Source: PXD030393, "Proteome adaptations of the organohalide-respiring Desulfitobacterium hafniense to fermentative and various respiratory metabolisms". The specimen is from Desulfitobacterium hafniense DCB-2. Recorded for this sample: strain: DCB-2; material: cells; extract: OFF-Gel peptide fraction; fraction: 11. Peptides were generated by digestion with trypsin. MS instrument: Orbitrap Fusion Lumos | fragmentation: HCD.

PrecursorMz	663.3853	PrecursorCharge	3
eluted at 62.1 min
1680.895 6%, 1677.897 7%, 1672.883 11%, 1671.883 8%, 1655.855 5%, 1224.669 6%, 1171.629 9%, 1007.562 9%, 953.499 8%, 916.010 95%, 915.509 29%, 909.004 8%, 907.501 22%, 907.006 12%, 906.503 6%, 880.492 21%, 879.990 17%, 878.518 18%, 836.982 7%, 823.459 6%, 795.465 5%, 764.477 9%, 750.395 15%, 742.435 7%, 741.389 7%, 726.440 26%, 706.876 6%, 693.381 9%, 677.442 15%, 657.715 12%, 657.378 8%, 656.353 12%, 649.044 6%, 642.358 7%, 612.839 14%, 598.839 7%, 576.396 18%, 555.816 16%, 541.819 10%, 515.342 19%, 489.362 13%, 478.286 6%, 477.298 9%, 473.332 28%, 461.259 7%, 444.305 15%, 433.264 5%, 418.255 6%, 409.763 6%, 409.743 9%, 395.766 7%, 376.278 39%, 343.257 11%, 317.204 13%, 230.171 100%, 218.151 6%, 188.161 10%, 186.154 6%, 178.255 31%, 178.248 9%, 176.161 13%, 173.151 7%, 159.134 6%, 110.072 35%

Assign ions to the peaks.
y1: 376.278
y2: 489.362
y3: 576.396
y4: 677.442
y5: 764.477
y6: 878.518
y7: 1007.562
b1: 317.204
b3: 461.259
b4++: 409.763
b6++: 555.816
b7: 1224.669
b7++: 612.839
b8++: 656.353
b9++: 706.876
b10++: 750.395
b10-H2O++: 741.389
a3: 433.264
prec-H2O+++: 657.378
prec-NH3+++: 657.715
whole tag: 230.171

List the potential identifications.
(tmt)-SGSK(tmt)YENSTSLK(tmt) [0.99]

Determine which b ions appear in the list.
b1, b3, b4, b6, b7, b8, b9 and b10.

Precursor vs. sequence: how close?
m/z (calc) = 663.3804; error = +7.3 ppm.